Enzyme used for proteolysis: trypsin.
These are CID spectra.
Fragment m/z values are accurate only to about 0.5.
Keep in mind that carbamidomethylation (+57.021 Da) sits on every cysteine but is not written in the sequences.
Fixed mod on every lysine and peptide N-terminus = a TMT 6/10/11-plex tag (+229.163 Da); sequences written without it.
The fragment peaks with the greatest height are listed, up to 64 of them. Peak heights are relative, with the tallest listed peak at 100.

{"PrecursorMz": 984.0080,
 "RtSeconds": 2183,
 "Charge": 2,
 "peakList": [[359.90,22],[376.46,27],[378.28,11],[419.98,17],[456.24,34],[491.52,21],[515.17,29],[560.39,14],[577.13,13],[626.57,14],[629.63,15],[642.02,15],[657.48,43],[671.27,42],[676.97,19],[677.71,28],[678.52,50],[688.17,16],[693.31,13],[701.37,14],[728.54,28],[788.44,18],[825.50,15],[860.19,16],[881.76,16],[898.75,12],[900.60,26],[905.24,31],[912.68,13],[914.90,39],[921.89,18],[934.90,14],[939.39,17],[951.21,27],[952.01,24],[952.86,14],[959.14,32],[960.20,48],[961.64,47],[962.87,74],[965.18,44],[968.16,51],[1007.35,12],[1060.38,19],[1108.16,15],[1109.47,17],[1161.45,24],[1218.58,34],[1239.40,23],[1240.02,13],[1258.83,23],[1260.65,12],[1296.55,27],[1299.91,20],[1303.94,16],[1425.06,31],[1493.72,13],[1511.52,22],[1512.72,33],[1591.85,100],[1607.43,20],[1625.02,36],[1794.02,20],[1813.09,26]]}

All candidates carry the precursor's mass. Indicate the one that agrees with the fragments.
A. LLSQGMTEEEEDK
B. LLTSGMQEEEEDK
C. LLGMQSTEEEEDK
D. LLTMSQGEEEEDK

It is A, LLSQGMTEEEEDK. The number of matched b and y ions is 15 for A, 10 for B, 10 for C and 10 for D.

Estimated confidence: 99%
What each peak is:
376.46 y(1)
491.52 y(2)
1007.35 y(6)
1239.40 y(8)
1296.55 y(9)
1511.52 y(11)
1625.02 y(12)
456.24 b(2)
671.27 b(4)
728.54 b(5)
1218.58 b(9)
1591.85 b(12)
1493.72 y(11)-H2O